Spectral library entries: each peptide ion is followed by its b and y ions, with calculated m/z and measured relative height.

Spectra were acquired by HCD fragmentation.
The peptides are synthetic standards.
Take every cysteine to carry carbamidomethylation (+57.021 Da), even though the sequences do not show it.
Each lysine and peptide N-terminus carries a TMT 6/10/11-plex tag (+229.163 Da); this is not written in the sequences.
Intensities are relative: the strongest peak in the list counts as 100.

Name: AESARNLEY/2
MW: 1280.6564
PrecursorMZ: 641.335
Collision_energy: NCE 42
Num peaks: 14
182.081 25 y1
301.207 41 b1
372.714 53 b5++
429.735 36 b6++
430.250 81 b2
486.277 12 b7++
517.282 100 b3
550.799 24 b8++
588.319 97 b4
694.352 10 y5
744.420 5 b5
765.389 14 y6
852.421 54 y7
981.464 24 y8

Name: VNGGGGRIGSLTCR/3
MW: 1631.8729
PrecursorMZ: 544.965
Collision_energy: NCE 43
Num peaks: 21
175.119 100 y1
329.239 22 b1
335.150 9 y2
414.238 15 b7++
436.197 15 y3
443.282 15 b2
499.291 5 b9++
500.303 12 b3
542.807 28 b10++
549.281 9 y4
557.324 13 b4
595.807 10 y12++
599.349 14 b11++
614.346 13 b5
636.313 13 y5
649.873 8 b12++
652.828 22 y13++
671.367 14 b6
693.335 62 y6
729.888 10 b13++
806.419 27 y7

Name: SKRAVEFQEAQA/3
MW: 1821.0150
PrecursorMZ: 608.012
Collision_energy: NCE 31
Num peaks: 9
218.114 22 y2
289.151 6 y3
500.837 3 b5++
565.358 13 b6++
638.893 9 b7++
702.922 30 b8++
767.443 100 b9++
802.962 93 b10++
866.991 7 b11++

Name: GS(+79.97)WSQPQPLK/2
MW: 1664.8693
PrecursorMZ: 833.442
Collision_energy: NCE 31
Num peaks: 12
287.192 15 b1
376.276 57 y1
454.190 5 b2
489.360 6 y2
586.413 100 y3
714.471 2 y4
811.524 66 y5
855.360 6 b5
939.582 4 y6
1026.615 7 y7
1080.471 3 b7
1212.694 6 y8

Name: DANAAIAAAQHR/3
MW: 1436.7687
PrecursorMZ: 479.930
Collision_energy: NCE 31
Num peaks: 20
175.119 9 y1
256.140 4 y4++
291.659 11 y5++
312.178 7 y2
327.178 18 y6++
345.197 1 b1
383.720 7 y7++
416.234 3 b2
419.238 2 y8++
440.236 11 y3
511.274 28 y4
530.277 27 b3
582.311 54 y5
601.314 60 b4
653.348 83 y6
672.351 100 b5
766.432 21 y7
785.435 11 b6
837.469 2 y8
856.473 2 b7

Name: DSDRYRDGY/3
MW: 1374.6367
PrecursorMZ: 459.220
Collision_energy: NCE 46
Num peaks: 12
182.081 47 y1
239.103 9 y2
345.197 100 b1
352.182 43 b4++
415.201 6 y6++
432.229 44 b2
433.714 4 b5++
510.231 58 y4
516.231 10 y8++
547.256 91 b3
673.294 32 y5
866.421 8 b5

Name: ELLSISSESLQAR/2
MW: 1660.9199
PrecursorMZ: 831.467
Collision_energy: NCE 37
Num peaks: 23
175.119 59 y1
246.156 7 y2
359.213 100 b1
374.215 6 y3
472.297 76 b2
487.299 6 y4
574.331 33 y5
585.381 49 b3
672.413 54 b4
703.373 5 y6
785.497 21 b5
790.405 10 y7
872.529 18 b6
877.437 31 y8
959.561 6 b7
990.521 18 y9
1077.553 51 y10
1088.604 13 b8
1175.636 17 b9
1190.638 32 y11
1288.720 6 b10
1303.722 32 y12
1487.815 15 b12

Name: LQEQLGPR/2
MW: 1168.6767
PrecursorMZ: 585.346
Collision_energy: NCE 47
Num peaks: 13
175.119 41 y1
272.172 24 y2
329.193 31 y3
343.254 89 b1
442.277 20 y4
471.313 97 b2
570.336 33 y5
600.355 100 b3
699.378 12 y6
728.414 73 b4
827.437 17 y7
841.498 7 b5
898.520 7 b6

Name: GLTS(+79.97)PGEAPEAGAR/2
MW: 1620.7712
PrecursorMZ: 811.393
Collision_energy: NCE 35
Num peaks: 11
175.119 76 y1
246.156 16 y2
287.192 35 b1
303.178 5 y3
374.215 50 y4
400.276 43 b2
501.323 22 b3
600.310 22 y6
671.347 46 y7
857.411 7 y9
954.464 100 y10

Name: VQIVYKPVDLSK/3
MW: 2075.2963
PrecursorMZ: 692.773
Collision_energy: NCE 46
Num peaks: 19
329.239 54 b1
376.276 25 y1
457.297 100 b2
463.308 27 y2
570.381 53 b3
576.392 40 y3
595.389 10 b6++
622.903 2 y7++
669.450 44 b4
691.419 19 y4
693.450 2 b8++
704.434 1 y8++
750.963 7 b9++
753.968 1 y9++
790.487 5 y5
832.513 20 b5
887.540 38 y6
1244.798 1 y7
1407.861 1 y8

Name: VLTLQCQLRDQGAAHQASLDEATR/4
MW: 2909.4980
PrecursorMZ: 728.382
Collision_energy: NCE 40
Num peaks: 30
175.119 38 y1
276.167 4 y2
329.239 28 b1
347.204 20 y3
442.323 17 b2
476.246 50 y4
543.370 24 b3
564.276 3 y10++
591.273 19 y5
641.014 5 b15+++
656.454 13 b4
671.397 7 b9++
683.700 9 b16+++
704.357 15 y6
728.911 38 b10++
784.513 12 b5
791.389 45 y7
792.940 13 b11++
812.427 3 b20+++
821.451 48 b12++
856.969 100 b13++
862.427 72 y8
863.417 24 y16++
892.488 88 b14++
944.544 5 b6
961.017 8 b15++
990.485 32 y9
1072.602 6 b7
1127.544 5 y10
1185.686 4 b8